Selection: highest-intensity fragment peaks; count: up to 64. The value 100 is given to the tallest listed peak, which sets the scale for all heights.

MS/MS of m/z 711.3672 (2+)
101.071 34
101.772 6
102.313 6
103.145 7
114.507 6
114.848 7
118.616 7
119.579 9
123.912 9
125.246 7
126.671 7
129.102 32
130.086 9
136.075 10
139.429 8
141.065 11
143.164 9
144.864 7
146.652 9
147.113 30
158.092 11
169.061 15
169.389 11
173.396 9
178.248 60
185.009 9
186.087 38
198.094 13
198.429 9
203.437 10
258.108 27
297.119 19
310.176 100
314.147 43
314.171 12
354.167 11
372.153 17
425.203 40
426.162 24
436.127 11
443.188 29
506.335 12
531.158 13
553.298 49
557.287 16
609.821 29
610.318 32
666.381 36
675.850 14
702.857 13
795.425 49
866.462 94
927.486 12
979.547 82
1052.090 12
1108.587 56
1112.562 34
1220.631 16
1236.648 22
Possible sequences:
1. ANQELAEIKDYK (prob. 0.99)
PTMs: none
Monoisotopic mass: 1420.7198 Da
Mass error: +0.0 ppm
Share of listed intensity explained: 75%
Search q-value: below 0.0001
Protein: N5-carboxyaminoimidazole ribonucleotide mutase (purE, A0A2M8TVV9)
Position in protein: 154-165
Organism: Prevotella intermedia
Neutral mass: 1420.720 Da
Residues the ladder does not order: none
Identified fragments: 310.176 y2, 866.462 y7, 979.547 y8, 1108.587 y9, 553.298 y4, 795.425 y6, 314.147 b3, 425.203 y3, 186.087 b2, 666.381 y5, 101.071 immonium Q, 1112.562 b10, 610.318 y10-17^2, 129.102 y1-18, 147.113 y1, 443.188 b4, 609.821 y10-18^2, 258.108 int. QE, 426.162 b4-17, 1236.648 y10, 297.119 b3-17, 372.153 int. NQE, 169.061 b2-17, 675.850 y11^2, 702.857 precursor-17^2, 314.171 int. ELA, 158.092 a2, 136.075 immonium Y, 130.086 y1-17

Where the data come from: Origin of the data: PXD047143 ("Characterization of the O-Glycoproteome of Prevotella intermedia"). The material is from Prevotella intermedia ATCC 25611 = DSM 20706. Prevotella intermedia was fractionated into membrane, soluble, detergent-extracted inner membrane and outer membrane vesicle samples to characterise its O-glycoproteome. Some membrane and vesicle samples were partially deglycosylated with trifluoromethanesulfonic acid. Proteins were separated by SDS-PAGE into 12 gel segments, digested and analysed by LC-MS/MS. Digested with trypsin. Recorded on Orbitrap Fusion Lumos.